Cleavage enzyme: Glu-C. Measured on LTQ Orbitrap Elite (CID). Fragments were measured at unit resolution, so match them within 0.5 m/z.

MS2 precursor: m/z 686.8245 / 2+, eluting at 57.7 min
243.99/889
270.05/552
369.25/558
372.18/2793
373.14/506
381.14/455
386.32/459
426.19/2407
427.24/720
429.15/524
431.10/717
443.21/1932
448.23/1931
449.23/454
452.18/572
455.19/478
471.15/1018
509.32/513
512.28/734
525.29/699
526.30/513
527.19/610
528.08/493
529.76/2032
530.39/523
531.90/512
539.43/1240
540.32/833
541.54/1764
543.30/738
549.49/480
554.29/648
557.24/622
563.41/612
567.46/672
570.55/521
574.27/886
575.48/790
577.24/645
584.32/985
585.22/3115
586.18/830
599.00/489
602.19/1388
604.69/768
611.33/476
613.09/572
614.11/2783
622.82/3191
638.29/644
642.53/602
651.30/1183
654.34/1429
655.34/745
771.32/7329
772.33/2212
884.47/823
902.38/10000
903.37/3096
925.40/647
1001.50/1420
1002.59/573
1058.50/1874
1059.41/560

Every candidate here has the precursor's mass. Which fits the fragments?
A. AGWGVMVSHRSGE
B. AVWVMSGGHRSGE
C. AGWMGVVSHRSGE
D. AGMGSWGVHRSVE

A - AGWGVMVSHRSGE. The b and y ion matches total 17 for A, 8 for B, 12 for C and 5 for D.

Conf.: near certain
Annotated peaks: 372.18 b4, 373.14 b4 M+1, 431.10 y4-NH3, 443.21 a5, 448.23 y4, 449.23 y4 M+1, 471.15 b5, 529.76 y10 2+, 574.27 a6, 584.32 b6-H2O, 585.22 y5, 586.18 y5 M+1, 602.19 b6, 622.82 y11 2+, 651.30 y12 2+, 654.34 y6-H2O, 771.32 y7, 772.33 y7 M+1, 884.47 y8-H2O, 902.38 y8, 903.37 y8 M+1, 925.40 b9, 1001.50 y9, 1002.59 y9 M+1, 1058.50 y10, 1059.41 y10 M+1